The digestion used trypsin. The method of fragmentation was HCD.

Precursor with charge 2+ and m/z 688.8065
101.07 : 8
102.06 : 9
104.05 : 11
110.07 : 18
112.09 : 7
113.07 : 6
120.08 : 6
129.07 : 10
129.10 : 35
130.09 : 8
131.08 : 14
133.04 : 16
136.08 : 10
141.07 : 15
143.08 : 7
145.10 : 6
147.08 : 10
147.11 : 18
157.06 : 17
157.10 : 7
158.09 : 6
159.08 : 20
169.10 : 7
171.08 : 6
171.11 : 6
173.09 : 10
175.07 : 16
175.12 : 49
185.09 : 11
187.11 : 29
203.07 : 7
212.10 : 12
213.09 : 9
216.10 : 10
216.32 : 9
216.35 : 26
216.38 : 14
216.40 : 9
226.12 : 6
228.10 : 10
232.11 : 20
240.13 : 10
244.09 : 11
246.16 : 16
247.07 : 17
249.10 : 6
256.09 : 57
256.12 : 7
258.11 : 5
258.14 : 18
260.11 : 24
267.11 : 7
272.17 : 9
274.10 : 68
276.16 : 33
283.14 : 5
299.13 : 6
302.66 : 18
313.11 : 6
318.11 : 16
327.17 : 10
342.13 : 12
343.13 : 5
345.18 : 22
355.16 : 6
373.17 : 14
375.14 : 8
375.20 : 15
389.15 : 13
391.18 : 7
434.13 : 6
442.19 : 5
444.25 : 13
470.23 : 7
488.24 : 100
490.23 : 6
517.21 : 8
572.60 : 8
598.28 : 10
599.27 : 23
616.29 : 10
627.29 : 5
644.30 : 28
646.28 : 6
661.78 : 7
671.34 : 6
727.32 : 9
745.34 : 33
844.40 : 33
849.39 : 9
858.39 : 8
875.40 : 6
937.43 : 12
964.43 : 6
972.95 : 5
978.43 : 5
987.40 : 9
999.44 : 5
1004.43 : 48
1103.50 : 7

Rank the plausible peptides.
ASDVC[+57.0215]VEQPDEK
Chance of being right: 99%

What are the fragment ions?
101.07 -> imm. Q, 102.06 -> imm. E, 129.10 -> y(1)-H2O, 130.09 -> y(1)-NH3, 131.08 -> a(2), 133.04 -> imm. C(cam), 141.07 -> b(2)-H2O, 147.11 -> y(1), 159.08 -> b(2), 256.09 -> b(3)-H2O, 258.14 -> y(2)-H2O, 274.10 -> b(3), 276.16 -> y(2), 342.13 -> internal PDE, 345.18 -> a(4), 355.16 -> b(4)-H2O, 373.17 -> b(4), 375.14 -> internal DVC[+57.0215], 389.15 -> internal C[+57.0215]VE, 391.18 -> y(3), 470.23 -> y(4)-H2O, 488.24 -> y(4), 517.21 -> internal C[+57.0215]VEQ, 598.28 -> y(5)-H2O, 599.27 -> y(5)-NH3, 616.29 -> y(5), 727.32 -> y(6)-H2O, 745.34 -> y(6), 844.40 -> y(7), 987.40 -> y(8)-NH3, 1004.43 -> y(8), 1103.50 -> y(9)

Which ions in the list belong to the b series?
b2, b3 and b4.